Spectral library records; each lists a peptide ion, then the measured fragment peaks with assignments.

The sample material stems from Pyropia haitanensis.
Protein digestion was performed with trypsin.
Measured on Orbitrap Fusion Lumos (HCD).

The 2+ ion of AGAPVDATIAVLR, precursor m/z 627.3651
129.0651, 65 = b(2)
129.1023, 66
136.0752, 146
147.1134, 56
155.0812, 53
159.0924, 78
169.1019, 46
169.1333, 336 = internal PV-CO
175.1181, 95 = y(1)
178.2002, 82
178.2363, 318
185.1270, 36 = internal IA
197.1284, 197 = internal PV
199.1055, 40
199.1798, 52
200.1004, 50 = b(3)
217.5140, 35
237.1237, 62
250.1182, 175
278.1144, 50
294.1830, 56
297.1599, 38 = b(4)
312.1589, 173
369.1876, 55
383.1974, 86
415.2001, 47
426.2151, 43
440.2313, 49
458.3056, 128 = y(4)
466.2315, 44
468.2526, 67
511.2750, 50
527.8176, 460 = y(10)++
555.2452, 51
563.2814, 57
564.2386, 105
567.3232, 54
571.3948, 138 = y(5)
609.3477, 73
617.8326, 77
619.2774, 158
632.3264, 54
654.3593, 50
672.4386, 241 = y(6)
673.4550, 81
689.3514, 74
729.3191, 45
743.4779, 293 = y(7)
744.4679, 64
789.4117, 73
858.5057, 999 = y(8)
957.5729, 389 = y(9)
975.4980, 164
1054.6324, 328 = y(10)
Estimated confidence: 99%

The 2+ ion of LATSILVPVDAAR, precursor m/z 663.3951
120.0797, 128
136.0753, 96
137.7689, 51
138.3866, 47
147.1147, 87
157.1328, 86 = a(2)
169.0967, 159
175.1178, 119 = y(1)
177.1043, 75
178.2239, 526
185.1269, 151 = b(2)
205.0987, 80
243.1343, 152
250.1154, 74
282.1794, 82
286.1757, 118 = b(3)
317.1945, 163 = y(3)
337.1848, 81
355.1972, 127 = b(4)-H2O
356.1857, 68
390.2044, 224
463.2454, 132
468.2799, 150 = b(5)-H2O
472.2852, 116
486.2941, 83 = b(5)
526.3206, 169
543.3220, 90
611.3073, 99 = y(6)-NH3
628.3438, 999 = y(6)
629.3378, 185
641.3317, 117
671.3885, 254
727.4127, 602 = y(7)
770.4569, 207
840.4952, 756 = y(8)
843.3831, 102
883.5403, 139
953.5800, 182 = y(9)
954.5742, 230
990.4633, 91
1040.6086, 197 = y(10)
1051.6259, 229
1141.6284, 98
1220.5328, 86
Estimated confidence: 99%

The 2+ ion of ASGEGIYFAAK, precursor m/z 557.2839
105.9302, 53
116.0945, 57
129.1012, 173 = y(1)-H2O
131.0810, 166 = a(2)
136.0750, 84 = immonium Y
141.0664, 89 = b(2)-H2O
145.0596, 83
147.1126, 125 = y(1)
149.2480, 82
155.7537, 77
159.0759, 261 = b(2)
162.0680, 86
178.2176, 601
185.1638, 201
187.0711, 130
198.0865, 177 = b(3)-H2O
218.1479, 107 = y(2)
256.1621, 91
289.1856, 247 = y(3)
436.2595, 214 = y(4)
492.7614, 999
493.7532, 128
537.2603, 115
547.7830, 115
599.3221, 391 = y(5)
600.3178, 237
712.3783, 146
769.4290, 551 = y(7)
770.4216, 286
773.4435, 115
902.4966, 159
955.4902, 459 = y(9)
956.4811, 208
962.5165, 227
1090.6218, 374
Estimated confidence: 99%

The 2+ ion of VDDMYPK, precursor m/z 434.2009
101.1067, 18 = immonium K
104.0520, 77 = immonium M
110.0707, 33
115.9802, 13
129.1018, 114 = y(1)-H2O
129.1199, 19
130.0855, 50 = y(1)-NH3
131.9007, 14
136.0753, 151 = immonium Y
143.1181, 38
147.1124, 139 = y(1)
169.0968, 82
169.1273, 18
175.1194, 28
178.2372, 68
187.1069, 133 = a(2)
187.1447, 65
215.1034, 83 = b(2)
226.1543, 119 = y(2)-H2O
231.0616, 49 = internal DD
244.1661, 999 = y(2)
244.2233, 36
246.1822, 57
247.0777, 39 = internal DM
267.1158, 25
282.4993, 21
330.1302, 60 = b(3)
362.1047, 136 = internal DDM
392.1481, 25
407.2331, 126 = y(3)
432.2088, 25
535.2510, 32
536.2693, 19
538.2752, 72 = y(4)
645.2852, 21
653.3016, 128 = y(5)
654.3242, 63
768.3325, 311 = y(6)
Estimated confidence: 99%